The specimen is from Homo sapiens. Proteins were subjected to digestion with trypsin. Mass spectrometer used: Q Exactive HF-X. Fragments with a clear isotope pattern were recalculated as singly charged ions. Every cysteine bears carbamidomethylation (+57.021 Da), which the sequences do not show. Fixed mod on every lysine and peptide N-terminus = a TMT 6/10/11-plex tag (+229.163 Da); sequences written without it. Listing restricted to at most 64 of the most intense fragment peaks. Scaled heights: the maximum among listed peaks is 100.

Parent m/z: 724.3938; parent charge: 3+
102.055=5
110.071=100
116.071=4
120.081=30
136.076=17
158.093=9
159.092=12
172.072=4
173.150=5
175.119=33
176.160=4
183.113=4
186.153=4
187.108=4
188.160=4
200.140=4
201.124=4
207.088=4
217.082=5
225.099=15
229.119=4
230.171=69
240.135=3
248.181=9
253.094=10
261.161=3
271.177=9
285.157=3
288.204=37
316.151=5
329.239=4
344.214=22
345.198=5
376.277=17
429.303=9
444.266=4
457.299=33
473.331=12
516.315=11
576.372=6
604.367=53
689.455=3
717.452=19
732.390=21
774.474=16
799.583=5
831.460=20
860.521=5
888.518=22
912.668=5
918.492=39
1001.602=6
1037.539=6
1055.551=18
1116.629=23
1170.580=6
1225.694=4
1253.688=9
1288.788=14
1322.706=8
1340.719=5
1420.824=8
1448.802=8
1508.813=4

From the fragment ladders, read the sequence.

Precursor m/z = 724.3938, charge = 3+, neutral mass = 2170.160 Da.

Beginning at water plus a proton (19.018), read the y ions from the C-terminus:
y1 175.119: +156.101 = R
y2 288.204: +113.085 = L/I
y4 516.315: +228.111 = a gap that may be D + L/I, or E + V, or M + P (this step gives no order)
y6 732.390: +216.075 = a gap that may be D + T, or E + S (this step gives no order)
y7 831.460: +99.070 = V
y8 918.492: +87.032 = S
y9 1055.551: +137.059 = H
y10 1170.580: +115.029 = D
From the last y ion up to MH+: 1000.59 = an unread stretch

The b series is read from the N-terminus and starts from a proton (1.007):
b1 344.214: +343.207 = N with the terminal +229.16
b2 457.299: +113.085 = L/I
b3 604.367: +147.068 = F
b4 717.452: +113.085 = L/I
b5 774.474: +57.022 = G
b6 888.518: +114.044 = N
b7 1001.602: +113.084 = L/I
b8 1116.629: +115.027 = D
b9 1253.688: +137.059 = H
b10 1340.719: +87.031 = S

Together the steps give NLFLGNLDHSV<216.075><228.111>LR, with each open stretch written as its mass. Mass does not tell L from I, so L stands for either.

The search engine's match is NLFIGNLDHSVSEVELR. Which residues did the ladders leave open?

216.075: SE, 216.075 by calculation
228.111: VE, 228.111 by calculation
Total: 2170.159 Da calculated, 2170.160 Da from the precursor.

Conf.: 0.99
Peak labels: 110.071 = immonium H | 230.171 = cleaved tag | 604.367 = b3+ | 918.492 = y8+ | 288.204 = y2+ | 175.119 = y1+ | 457.299 = b2+ | 120.081 = immonium F | 1116.629 = b8+ | 888.518 = b6+ | 344.214 = b1+ | 732.390 = y6+ | 831.460 = y7+ | 717.452 = b4+ | 1055.551 = y9+ | 774.474 = b5+ | 225.099 = internal-HS | 516.315 = y4+ | 253.094 = internal-DH | 1253.688 = b9+ | 271.177 = y2-NH3+ | 158.093 = y1-NH3+ | 429.303 = a2+ | 1322.706 = b10-H2O+ | 1170.580 = y10+ | 1037.539 = y9-H2O+ | 576.372 = a3+ | 1001.602 = b7+ | 1340.719 = b10+ | 217.082 = internal-SE | 860.521 = a6+ | 102.055 = immonium E | 316.151 = internal-VSE | 172.072 = internal-GN | 207.088 = internal-HS-H2O | 229.119 = internal-LD | 187.108 = internal-SV | 201.124 = internal-LD-CO | 1508.813 = b12-H2O+ | 1225.694 = a9+ | 285.157 = internal-IGN | 261.161 = internal-LF | 689.455 = a4+